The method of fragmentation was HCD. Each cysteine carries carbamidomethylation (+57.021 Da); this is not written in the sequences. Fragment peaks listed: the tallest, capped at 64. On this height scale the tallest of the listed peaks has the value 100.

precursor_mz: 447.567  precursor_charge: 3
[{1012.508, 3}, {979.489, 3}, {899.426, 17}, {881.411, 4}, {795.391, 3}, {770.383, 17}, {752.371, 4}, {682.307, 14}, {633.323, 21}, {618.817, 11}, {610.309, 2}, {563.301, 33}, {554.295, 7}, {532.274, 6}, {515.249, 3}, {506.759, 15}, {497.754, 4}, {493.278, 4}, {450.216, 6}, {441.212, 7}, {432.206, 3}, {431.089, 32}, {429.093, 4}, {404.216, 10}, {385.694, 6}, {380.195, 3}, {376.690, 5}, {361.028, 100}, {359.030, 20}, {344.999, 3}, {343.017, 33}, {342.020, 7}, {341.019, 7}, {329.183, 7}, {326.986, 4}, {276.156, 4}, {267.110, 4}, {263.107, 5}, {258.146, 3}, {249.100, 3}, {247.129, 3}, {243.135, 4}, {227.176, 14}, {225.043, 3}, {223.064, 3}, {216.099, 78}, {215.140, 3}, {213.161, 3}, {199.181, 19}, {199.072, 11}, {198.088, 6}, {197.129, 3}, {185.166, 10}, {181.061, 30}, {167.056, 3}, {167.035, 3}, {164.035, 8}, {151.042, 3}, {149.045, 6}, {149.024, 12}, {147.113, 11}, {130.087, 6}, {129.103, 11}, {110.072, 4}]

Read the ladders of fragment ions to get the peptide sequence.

Precursor m/z 447.567, charge 3+, neutral mass 1339.679 Da.

y series, reading in from the C-terminus, initial value water plus a proton (19.018):
y1 147.113: +128.095 = K
y2 276.156: +129.043 = E
y? 404.216: +128.060 = a gap consistent with Q, or A + G
y? 532.274: +128.058 = Q
y? 633.323: +101.049 = T
y? 770.383: +137.060 = H
y? 899.426: +129.043 = E
y? 1012.508: +113.082 = L/I
Remainder from the last y ion to MH+: 328.18 = a gap of unknown composition

b series, N-terminal end first, starting from the mass of a proton (1.007):
b2 216.099: +215.092 = a gap consistent with N + T, or Q + S
b3 329.183: +113.084 = L/I

Putting the steps together: [gap 215.092]LLEHTQ[gap 128.060]EK. This is not a full sequence. Each L may be isoleucine.

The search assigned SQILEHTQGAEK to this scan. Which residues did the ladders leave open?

Gap 215.092 -> SQ (215.091)
Gap 128.060 -> GA (128.059)
Whole peptide: calculated 1339.673 Da, measured 1339.679.

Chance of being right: 0.99
Ion assignments:
ion	m/z
b2	216.10
y10++	563.30
y6	633.32
int(IL-CO)	199.18
y7	770.38
y8	899.43
y9++	506.76
int(IL)	227.18
b2-NH3	199.07
y1	147.11
y11-NH3++	618.82
y1-H2O	129.10
y4	404.22
y8-H2O++	441.21
b3	329.18
y10-H2O++	554.30
y1-NH3	130.09
y5	532.27
y7++	385.69
b2-H2O	198.09
y8++	450.22
y7-H2O++	376.69
imm. H	110.07
b9++	497.75
y8-H2O	881.41
int(EH)	267.11
int(LE)	243.14
int(ILEH)	493.28
y2	276.16
y7-H2O	752.37
y5-NH3	515.25
y2-H2O	258.15
int(LE-CO)	215.14
int(EH-H2O)	249.10
y9	1012.51
int(LEH)	380.20